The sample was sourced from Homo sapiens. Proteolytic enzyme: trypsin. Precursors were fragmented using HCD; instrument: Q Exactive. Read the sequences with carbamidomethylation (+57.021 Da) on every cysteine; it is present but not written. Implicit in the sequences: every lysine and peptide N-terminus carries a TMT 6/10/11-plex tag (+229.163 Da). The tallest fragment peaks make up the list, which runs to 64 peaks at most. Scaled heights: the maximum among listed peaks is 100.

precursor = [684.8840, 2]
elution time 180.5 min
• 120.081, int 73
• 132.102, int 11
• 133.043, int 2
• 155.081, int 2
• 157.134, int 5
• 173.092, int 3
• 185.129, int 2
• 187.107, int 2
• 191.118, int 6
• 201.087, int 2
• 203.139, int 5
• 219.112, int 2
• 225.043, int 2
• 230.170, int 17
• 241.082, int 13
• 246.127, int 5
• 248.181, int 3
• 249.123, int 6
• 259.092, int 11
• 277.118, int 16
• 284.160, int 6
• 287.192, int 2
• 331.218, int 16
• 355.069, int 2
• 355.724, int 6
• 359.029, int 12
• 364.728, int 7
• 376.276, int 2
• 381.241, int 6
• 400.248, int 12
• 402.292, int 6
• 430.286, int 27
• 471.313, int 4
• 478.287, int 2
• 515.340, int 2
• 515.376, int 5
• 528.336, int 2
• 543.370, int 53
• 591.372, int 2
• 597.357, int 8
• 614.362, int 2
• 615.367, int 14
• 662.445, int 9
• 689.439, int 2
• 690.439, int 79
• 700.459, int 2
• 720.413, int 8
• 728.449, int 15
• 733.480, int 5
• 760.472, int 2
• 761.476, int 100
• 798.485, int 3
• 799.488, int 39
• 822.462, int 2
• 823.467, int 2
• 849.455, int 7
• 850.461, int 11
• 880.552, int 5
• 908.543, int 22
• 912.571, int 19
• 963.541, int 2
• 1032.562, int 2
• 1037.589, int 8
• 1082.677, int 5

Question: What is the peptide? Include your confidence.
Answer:
- TVLFAFEEAI, very high, 99%

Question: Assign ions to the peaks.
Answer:
* 120.08 = imm F
* 132.10 = y(1)
* 173.09 = internal EA-CO
* 185.13 = y(2)-H2O
* 191.12 = internal FA-CO
* 201.09 = internal EA
* 203.14 = y(2)
* 219.11 = internal FA
* 230.17 = whole tag
* 241.08 = internal EE-H2O
* 249.12 = internal FE-CO
* 259.09 = internal EE
* 277.12 = internal FE
* 331.22 = b(1)
* 402.29 = a(2)
* 430.29 = b(2)
* 515.38 = a(3)
* 543.37 = b(3)
* 662.45 = a(4)
* 690.44 = b(4)
* 733.48 = a(5)
* 761.48 = b(5)
* 880.55 = a(6)
* 908.54 = b(6)
* 1037.59 = b(7)